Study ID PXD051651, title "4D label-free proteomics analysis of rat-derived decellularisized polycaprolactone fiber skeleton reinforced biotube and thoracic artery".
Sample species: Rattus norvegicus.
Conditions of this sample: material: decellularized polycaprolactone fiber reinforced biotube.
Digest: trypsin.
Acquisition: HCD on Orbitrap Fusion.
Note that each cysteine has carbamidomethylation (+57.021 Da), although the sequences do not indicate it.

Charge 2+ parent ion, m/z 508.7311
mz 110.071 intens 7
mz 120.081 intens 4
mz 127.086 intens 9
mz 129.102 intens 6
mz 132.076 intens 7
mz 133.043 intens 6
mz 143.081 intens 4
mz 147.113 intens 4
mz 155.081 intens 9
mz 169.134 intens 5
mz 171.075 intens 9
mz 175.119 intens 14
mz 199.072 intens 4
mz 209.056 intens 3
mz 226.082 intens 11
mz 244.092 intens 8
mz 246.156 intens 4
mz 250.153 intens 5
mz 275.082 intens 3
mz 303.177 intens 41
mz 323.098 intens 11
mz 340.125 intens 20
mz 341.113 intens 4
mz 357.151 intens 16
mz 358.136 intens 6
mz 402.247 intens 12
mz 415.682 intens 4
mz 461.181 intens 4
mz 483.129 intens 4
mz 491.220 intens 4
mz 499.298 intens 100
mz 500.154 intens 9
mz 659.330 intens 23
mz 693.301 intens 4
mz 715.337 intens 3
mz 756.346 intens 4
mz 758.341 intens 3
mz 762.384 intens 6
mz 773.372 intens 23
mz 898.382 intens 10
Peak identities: 175.119 = y_1 | 246.156 = y_2 | 303.177 = y_3 | 402.247 = y_4 | 499.298 = y_5 | 250.153 = y_5²⁺ | 659.330 = y_6 | 773.372 = y_7 | 244.092 = b_2 | 358.136 = b_3 | 756.346 = y_7-NH3 | 226.082 = b_2-H2O | 340.125 = b_3-H2O | 341.113 = b_3-NH3 | 500.154 = b_4-H2O | 275.082 = internal-NC | 133.043 = imm C(cam)
Peptide: ENNCPVGAR, secure, 99%
PTMs: only the fixed ones
Chemical formula: C39H65N15O15S
Mass error: -2.8 ppm
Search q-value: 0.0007
From protein: Collagen alpha-5(VI) chain (Col6a5, A0A0G2JTX7)
Protein positions: 1818-1826
Protein's organism: Rattus norvegicus
Measured neutral mass: 1015.448 Da